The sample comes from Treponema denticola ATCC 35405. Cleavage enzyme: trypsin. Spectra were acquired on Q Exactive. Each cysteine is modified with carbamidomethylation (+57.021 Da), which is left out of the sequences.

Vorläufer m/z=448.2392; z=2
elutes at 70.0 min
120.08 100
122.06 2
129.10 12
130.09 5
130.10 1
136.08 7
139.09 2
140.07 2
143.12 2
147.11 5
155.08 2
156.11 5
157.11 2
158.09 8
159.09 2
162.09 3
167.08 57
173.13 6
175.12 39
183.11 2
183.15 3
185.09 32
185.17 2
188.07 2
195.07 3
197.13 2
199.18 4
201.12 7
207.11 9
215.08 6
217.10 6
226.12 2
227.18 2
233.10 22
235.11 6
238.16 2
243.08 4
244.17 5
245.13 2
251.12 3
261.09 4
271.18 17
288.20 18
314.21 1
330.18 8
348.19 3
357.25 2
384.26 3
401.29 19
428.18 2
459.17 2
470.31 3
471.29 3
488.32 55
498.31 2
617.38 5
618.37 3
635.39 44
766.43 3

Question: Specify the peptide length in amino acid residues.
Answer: 7 residues in total.

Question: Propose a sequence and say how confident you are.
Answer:
- EMFSLLR	0.99

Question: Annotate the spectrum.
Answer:
- y1+, 175.12
- y2+, 288.20
- y3+, 401.29
- y4+, 488.32
- y5+, 635.39
- y6+, 766.43
- b2+, 261.09
- y1-H2O+, 157.11
- y1-NH3+, 158.09
- y2-NH3+, 271.18
- y3-NH3+, 384.26
- y4-H2O+, 470.31
- y4-NH3+, 471.29
- y5-H2O+, 617.38
- y5-NH3+, 618.37
- b2-H2O+, 243.08
- a2+, 233.10
- int SL-CO, 173.13
- int SL-H2O, 183.11
- int LL-CO, 199.18
- int SL, 201.12
- int FS-CO, 207.11
- int FS-H2O, 217.10
- int LL, 227.18
- int FS, 235.11
- int SLL, 314.21
- int FSL-H2O, 330.18
- int FSL, 348.19
- immonium F, 120.08

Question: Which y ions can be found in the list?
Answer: y1, y2, y3, y4, y5 and y6.

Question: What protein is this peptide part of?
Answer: Na/Pi cotransporter family protein (TDE_1964, Q73LA1), residues 360 to 366.

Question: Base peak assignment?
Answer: m/z: 120.08 | Ion: immonium F | Description: the immonium ion of phenylalanine